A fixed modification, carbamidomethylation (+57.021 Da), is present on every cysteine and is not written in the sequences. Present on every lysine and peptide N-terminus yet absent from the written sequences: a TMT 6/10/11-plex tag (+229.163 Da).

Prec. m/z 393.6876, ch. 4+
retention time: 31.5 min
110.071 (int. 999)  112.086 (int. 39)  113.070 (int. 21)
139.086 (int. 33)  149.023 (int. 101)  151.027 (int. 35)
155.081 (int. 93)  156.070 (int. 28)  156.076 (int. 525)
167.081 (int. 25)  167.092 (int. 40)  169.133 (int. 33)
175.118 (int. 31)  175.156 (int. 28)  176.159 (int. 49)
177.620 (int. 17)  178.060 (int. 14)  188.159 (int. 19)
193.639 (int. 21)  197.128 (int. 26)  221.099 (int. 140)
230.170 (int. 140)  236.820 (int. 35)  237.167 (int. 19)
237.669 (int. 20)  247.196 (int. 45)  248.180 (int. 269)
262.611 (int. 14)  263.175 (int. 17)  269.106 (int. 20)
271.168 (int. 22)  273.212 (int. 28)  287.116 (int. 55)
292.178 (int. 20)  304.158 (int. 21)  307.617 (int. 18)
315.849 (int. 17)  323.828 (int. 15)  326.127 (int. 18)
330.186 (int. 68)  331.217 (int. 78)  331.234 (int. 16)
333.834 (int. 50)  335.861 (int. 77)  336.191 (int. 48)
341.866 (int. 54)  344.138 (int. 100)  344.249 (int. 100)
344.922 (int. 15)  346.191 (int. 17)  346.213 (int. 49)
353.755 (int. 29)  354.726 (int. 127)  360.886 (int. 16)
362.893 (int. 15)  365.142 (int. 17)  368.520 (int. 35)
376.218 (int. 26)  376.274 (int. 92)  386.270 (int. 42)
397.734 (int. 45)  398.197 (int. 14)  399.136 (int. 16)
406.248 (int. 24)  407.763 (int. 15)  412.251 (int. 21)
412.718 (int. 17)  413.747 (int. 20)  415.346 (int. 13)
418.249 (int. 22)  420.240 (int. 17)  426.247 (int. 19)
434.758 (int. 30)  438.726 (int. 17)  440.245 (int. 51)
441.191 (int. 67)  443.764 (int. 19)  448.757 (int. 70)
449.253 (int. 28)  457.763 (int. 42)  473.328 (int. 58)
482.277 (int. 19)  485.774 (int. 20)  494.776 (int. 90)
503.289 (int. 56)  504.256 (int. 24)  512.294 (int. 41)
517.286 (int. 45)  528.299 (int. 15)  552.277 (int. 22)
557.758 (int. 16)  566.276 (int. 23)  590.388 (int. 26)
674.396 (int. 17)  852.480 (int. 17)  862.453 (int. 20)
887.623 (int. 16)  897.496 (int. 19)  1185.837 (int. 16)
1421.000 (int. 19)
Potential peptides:
#1 RRPS[+79.9663]MGHPGMH (0.99)
PTMs: phosphorylation on S4
Theoretical neutral mass: 1570.7213 Da
Explained intensity: 48%
Backbone bonds with an ion: 5 of 10
Source protein: Pre-mRNA-processing factor 40 homolog A (PRPF40A, O75400)
Residues: 52-62
Taxon: Homo sapiens
Termini: one end was not made by the enzyme
Annotated peaks: 110.071 [imm H] | 112.086 [imm R-NH3] | 155.081 [PG internal] | 156.076 [y(1)] | 193.639 [b(1)++] | 221.099 [y(4)++] | 230.170 [whole tag] | 263.175 [b(2)-NH3++] | 269.106 [y(2)-H2O] | 287.116 [y(2)] | 326.127 [y(3)-H2O] | 344.138 [y(3)] | 354.726 [b(4)-H3PO4++] | 386.270 [b(1)] | 441.191 [y(4)] | 448.757 [b(6)-H3PO4++] | 517.286 [b(7)-H3PO4++] | 557.758 [b(7)-NH3++] | 566.276 [b(7)++]

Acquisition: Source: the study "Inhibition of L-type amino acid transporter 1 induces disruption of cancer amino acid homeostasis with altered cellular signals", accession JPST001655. Taxonomy: Homo sapiens. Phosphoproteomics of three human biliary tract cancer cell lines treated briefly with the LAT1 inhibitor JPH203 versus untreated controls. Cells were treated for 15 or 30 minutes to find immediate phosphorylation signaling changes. Cleavage enzyme: trypsin. Mass spectrometer: Q Exactive.